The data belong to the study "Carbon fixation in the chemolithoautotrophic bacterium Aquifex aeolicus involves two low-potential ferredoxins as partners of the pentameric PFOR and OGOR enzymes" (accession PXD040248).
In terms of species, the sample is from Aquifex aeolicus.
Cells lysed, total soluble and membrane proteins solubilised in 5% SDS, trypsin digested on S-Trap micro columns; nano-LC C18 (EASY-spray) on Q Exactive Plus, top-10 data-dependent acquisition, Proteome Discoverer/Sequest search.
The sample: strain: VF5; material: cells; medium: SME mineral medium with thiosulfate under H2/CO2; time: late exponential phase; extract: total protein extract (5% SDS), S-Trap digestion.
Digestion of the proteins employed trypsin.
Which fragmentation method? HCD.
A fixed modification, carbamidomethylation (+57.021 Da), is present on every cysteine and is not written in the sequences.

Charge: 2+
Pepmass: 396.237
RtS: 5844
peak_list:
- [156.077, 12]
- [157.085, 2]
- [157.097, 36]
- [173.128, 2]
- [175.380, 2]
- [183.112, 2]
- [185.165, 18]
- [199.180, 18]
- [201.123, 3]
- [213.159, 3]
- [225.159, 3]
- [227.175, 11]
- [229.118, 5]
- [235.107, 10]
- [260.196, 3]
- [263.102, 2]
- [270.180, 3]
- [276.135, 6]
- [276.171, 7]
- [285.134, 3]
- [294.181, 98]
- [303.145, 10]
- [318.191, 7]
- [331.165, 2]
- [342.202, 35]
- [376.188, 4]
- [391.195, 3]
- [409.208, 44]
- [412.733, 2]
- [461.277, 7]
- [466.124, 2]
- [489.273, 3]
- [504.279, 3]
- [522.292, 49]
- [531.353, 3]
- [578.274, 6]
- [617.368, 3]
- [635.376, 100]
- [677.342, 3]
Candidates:
1. GVLLDFK, strong, 95%
PTMs: none | Molecular formula: C38H62N8O10 | Share of listed intensity explained: 87% | Bonds covered: 4 of 6 | Organism: Aquifex aeolicus | Observed mass: 790.459 Da | Termini: one end was not made by the enzyme | Stretches of unproven order: G1-V2, F6-K7
Fragment matches: 294.18 (y2), 409.21 (y3), 522.29 (y4), 635.38 (y5), 318.19 (y5^2), 157.10 (b2), 270.18 (b3), 276.17 (y2-H2O), 391.20 (y3-H2O), 504.28 (y4-H2O), 617.37 (y5-H2O), 185.17 (internal VL-CO), 199.18 (internal LL-CO), 201.12 (internal LD-CO), 213.16 (internal VL), 227.18 (internal LL), 229.12 (internal LD), 235.11 (internal DF-CO), 263.10 (internal DF), 342.20 (internal LLD), 376.19 (internal LDF), 489.27 (internal LLDF)